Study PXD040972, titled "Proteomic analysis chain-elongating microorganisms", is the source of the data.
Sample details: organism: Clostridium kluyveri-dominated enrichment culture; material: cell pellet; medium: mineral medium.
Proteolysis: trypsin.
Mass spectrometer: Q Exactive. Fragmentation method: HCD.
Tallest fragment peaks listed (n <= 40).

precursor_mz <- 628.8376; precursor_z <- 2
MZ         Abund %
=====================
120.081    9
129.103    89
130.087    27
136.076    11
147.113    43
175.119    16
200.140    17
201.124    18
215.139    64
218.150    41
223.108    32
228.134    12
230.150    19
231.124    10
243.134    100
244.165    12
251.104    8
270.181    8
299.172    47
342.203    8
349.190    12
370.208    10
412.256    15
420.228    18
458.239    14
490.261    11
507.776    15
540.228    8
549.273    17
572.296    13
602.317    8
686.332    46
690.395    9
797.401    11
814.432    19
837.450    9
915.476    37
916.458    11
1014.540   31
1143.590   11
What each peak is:
b2+: 243.134
y1-H2O+: 129.103
a2+: 215.139
y6+: 686.332
y1+: 147.113
y2+: 218.150
y8+: 915.476
y9+: 1014.540
y1-NH3+: 130.087
internal-TK: 230.150
y7+: 814.432
y4+: 420.228
y2-NH3+: 201.124
y5+: 549.273
y2-H2O+: 200.140
y9++: 507.776
y8++: 458.239
y10++: 572.296
y3+: 349.190
y7-NH3+: 797.401
y10+: 1143.590
b6-H2O+: 690.395
b7+: 837.450
b3+: 342.203
Leading candidate: IEVTKHEAMAK 99%
Chemical formula: C54H93N15O17S
Theoretical neutral mass: 1255.6595 Da
Intensity explained: 75%
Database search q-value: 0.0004
Neutral mass: 1255.661 Da